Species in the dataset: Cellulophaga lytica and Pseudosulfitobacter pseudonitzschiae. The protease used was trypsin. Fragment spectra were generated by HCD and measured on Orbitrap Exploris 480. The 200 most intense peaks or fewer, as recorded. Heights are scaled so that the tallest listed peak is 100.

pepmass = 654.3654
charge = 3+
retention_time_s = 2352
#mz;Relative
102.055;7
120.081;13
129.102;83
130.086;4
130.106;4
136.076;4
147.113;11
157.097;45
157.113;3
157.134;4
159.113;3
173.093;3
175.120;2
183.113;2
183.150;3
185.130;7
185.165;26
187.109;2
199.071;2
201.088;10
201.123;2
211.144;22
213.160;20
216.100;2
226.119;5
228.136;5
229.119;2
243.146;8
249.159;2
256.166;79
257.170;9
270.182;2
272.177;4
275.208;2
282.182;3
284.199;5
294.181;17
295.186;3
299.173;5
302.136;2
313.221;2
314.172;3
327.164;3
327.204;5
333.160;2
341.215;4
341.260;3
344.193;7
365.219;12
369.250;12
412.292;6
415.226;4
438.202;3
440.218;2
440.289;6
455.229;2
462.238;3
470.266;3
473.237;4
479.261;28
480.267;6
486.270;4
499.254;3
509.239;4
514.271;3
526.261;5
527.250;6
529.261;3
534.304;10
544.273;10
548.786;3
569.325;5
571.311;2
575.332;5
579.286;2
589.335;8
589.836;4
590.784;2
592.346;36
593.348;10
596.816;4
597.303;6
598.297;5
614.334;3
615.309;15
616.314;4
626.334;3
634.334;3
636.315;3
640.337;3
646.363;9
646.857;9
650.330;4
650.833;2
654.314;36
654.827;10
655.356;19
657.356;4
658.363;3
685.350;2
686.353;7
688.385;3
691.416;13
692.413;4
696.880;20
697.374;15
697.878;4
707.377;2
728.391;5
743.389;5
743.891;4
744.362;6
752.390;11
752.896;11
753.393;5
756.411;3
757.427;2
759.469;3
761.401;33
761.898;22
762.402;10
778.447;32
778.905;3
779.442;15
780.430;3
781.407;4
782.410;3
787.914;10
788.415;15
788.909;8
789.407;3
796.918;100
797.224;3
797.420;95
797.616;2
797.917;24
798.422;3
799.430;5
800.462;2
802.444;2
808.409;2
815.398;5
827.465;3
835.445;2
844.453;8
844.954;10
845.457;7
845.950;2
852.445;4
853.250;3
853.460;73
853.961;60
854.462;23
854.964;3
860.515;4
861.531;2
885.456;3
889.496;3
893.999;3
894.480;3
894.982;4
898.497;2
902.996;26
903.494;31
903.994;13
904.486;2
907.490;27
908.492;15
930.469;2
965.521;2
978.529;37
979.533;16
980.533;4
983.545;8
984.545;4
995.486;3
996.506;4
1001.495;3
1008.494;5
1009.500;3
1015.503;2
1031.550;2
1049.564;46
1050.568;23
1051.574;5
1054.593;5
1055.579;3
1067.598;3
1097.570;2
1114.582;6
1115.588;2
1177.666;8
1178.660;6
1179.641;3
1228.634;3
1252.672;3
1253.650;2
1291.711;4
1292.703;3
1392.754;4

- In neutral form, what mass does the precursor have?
  First m/z − 1.00728, then × 3: 1960.074 Da.

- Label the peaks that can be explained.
  y1	147.113
y2	294.181
y3	365.219
y3 2+	183.113
y4	479.261
y5	592.346
y6	691.416
y7	778.447
y8	907.490
y9	978.529
y10	1049.564
y11	1177.666
y11 2+	589.335
y12	1291.711
y12 2+	646.363
y13	1392.754
y13 2+	696.880
y14 2+	761.401
y15 2+	796.918
y16 2+	853.460
y17 2+	902.996
b2	157.097
b3	256.166
b4	369.250
b5	440.289
b6	569.325
b10	983.545
b11	1054.593
y1-NH3	130.086
y4-NH3	462.238
y10-H2O	1031.550
y14-H2O 2+	752.390
y15-H2O 2+	787.914
y16-H2O 2+	844.453
y16-NH3 2+	844.954
y17-H2O 2+	893.999
y17-NH3 2+	894.480
b13-NH3	1253.650
a2	129.102
a5	412.292
internal LA-CO	157.134
internal SV-CO	159.113
internal AE-CO	173.093
internal LA	185.130
internal VL-CO	185.165
internal SV	187.109
internal AE	201.088
internal VL	213.160
internal TN	216.100
internal IN	228.136
internal NK	243.146
internal VLA	284.199
internal INA	299.173
internal AET	302.136
internal LAE	314.172
internal VIN	327.204
internal TNK	344.193
internal ETNK	473.237
imm(E)	102.055
imm(F)	120.081
a2 13C	130.106
b3 13C	257.170
y2 13C	295.186
y4 13C	480.267
y11 2+ 13C	589.836
y5 13C	593.348
y14-H2O 2+ 13C	752.896
y14-H2O 2+ 13C2	753.393
y14 2+ 13C	761.898
y14 2+ 13C2	762.402
y15-H2O 2+ 13C	788.415
y15 2+ 13C	797.420
y15 2+ 13C2	797.917
y15 2+ 13C3	798.422
y16-NH3 2+ 13C	845.457
y16 2+ 13C	853.961
y16 2+ 13C2	854.462
y16 2+ 13C3	854.964
y17-NH3 2+ 13C	894.982
y17 2+ 13C	903.494
y17 2+ 13C2	903.994
y8 13C	908.492
y9 13C	979.533
y9 13C2	980.533
b10 13C	984.545
y10 13C	1050.568
y10 13C2	1051.574
y11 13C	1178.660

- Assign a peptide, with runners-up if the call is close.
  GVVLAETNKAAESVINAFK
Est. probability: 99%